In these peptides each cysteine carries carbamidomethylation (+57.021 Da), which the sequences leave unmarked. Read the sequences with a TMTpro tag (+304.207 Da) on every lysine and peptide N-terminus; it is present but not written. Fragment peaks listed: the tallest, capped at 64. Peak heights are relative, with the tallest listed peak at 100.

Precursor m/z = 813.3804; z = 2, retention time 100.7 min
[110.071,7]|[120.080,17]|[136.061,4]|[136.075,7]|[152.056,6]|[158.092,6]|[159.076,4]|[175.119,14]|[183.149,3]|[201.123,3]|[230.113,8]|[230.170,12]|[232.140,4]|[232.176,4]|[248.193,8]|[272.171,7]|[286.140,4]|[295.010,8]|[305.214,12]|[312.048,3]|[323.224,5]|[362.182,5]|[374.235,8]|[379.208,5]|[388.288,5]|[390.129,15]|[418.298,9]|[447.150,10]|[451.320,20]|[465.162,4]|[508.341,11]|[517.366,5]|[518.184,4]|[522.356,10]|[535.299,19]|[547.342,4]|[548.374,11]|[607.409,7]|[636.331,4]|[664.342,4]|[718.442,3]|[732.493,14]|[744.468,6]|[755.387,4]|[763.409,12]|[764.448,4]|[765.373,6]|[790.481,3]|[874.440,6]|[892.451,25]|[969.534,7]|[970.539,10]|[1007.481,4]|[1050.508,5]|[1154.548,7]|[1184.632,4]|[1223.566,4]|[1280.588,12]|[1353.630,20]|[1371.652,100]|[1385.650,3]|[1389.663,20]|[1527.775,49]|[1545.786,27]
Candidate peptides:
#1 S[+79.9663]FDEVEGVFGR [99%]
Chemical formula: C63[13C]7H106N15[15N]2O25P
Calculated monoisotopic mass: 1624.7459 Da
Precursor error: +0.2 ppm
Intensity explained: 24%
Protein's organism: Mus musculus
Observed mass: 1624.746 Da
Identified fragments: 892.451 (y8), 535.299 (y5), 120.080 (imm(F)), 175.119 (y1), 305.214 (cleaved tag), 763.409 (y7), 1154.548 (y10), 158.092 (y1-NH3), 765.373 (b4-H3PO4), 874.440 (y8-H2O), 362.182 (y3-NH3), 1050.508 (b7-H3PO4), 379.208 (y3), 664.342 (y6), 232.140 (y2), 1007.481 (y9), 636.331 (b3-H3PO4), 286.140 (internal-VEG)

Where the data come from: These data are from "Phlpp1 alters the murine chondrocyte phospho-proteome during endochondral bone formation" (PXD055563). Source organism: Mus musculus. Experimental condition: material: chondrocytes; extract: phosphopeptide enriched (Fe-NTA); fraction: 12. Proteolysis: trypsin. Mass spectrometer used: Orbitrap Fusion Lumos.